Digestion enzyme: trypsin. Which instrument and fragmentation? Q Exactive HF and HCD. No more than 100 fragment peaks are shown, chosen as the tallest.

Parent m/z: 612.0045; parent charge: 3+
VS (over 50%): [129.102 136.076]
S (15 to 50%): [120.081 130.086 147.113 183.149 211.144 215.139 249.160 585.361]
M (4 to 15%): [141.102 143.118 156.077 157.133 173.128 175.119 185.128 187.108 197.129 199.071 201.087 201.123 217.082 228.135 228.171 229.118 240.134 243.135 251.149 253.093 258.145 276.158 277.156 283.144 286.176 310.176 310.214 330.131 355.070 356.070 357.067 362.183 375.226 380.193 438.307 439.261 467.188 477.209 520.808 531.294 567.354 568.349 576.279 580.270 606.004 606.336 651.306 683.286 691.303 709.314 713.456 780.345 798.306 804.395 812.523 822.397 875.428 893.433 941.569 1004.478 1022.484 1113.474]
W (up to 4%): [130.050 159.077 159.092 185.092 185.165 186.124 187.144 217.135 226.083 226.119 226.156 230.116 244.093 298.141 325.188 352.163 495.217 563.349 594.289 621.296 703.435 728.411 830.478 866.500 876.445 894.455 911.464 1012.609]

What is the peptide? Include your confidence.
1. ELHDVDLAEVKPLVEK: 99%

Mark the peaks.
129.10 (y1-H2O), 585.36 (y5), 147.11 (y1), 130.09 (y1-NH3), 215.14 (a2), 691.30 (b6-H2O), 258.15 (y2-H2O), 531.29 (y14+++), 713.46 (y6), 709.31 (b6), 310.21 (int PLV), 477.21 (b4-H2O), 362.18 (b3-H2O), 467.19 (int HDVD), 893.43 (b8), 941.57 (y8), 276.16 (y2), 567.35 (y5-H2O), 380.19 (b3), 804.40 (b7-H2O), 606.34 (precursor-NH3+++), 375.23 (y3), 822.40 (b7), 438.31 (int VKPL), 330.13 (int DVD), 875.43 (b8-H2O), 576.28 (b5-H2O), 812.52 (y7), 1004.48 (b9-H2O), 606.00 (precursor-H2O+++), 1022.48 (b9), 243.14 (b2), 594.29 (b5), 563.35 (y10++), 495.22 (b4), 1012.61 (y9), 352.16 (int HDV)